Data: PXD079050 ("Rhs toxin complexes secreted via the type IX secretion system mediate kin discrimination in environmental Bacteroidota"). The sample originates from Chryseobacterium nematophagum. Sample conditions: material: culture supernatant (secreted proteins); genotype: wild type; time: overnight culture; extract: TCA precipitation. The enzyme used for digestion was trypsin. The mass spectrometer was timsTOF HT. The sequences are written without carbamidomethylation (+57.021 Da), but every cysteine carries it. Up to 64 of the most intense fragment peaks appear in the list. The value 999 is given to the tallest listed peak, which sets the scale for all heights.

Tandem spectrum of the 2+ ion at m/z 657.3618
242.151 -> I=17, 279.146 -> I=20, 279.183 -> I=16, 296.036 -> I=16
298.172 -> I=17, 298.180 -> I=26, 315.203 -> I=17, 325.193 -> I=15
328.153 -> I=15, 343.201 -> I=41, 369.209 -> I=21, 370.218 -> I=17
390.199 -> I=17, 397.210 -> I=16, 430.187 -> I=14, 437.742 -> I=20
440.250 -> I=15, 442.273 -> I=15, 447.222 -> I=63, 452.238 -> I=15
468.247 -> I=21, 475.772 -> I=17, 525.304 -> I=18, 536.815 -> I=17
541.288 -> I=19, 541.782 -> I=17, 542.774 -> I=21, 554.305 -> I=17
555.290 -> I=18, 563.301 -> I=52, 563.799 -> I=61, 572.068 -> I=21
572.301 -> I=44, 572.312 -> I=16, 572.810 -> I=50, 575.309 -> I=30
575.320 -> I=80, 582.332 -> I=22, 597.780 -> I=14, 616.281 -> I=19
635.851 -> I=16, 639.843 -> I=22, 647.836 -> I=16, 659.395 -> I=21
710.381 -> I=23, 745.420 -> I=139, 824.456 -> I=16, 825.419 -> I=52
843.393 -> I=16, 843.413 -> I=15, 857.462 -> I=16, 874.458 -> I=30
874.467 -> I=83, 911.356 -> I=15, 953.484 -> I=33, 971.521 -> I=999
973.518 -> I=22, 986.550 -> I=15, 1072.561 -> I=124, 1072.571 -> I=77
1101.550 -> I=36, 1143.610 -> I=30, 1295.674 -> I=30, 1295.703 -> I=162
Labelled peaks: b3 (242.151), a4 (315.203), b4-H2O (325.193), int(TPE) (328.153), b4 (343.201), y3 (390.199), int(PEGI) (397.210), y4-NH3 (430.187), y8++ (437.742), b5 (440.250), y4 (447.222), int(PEGIK) (525.304), y11-H2O++ (563.301), y11-NH3++ (563.799), y11++ (572.301), y5 (575.309), y7 (745.420), y8 (874.467), y9 (971.521), y10 (1072.561), y11 (1143.610)
Rank 1: GIATPEGIKGQDK
Posterior probability: 99%
Modifications: none
Molecular formula: C56H96N16O20
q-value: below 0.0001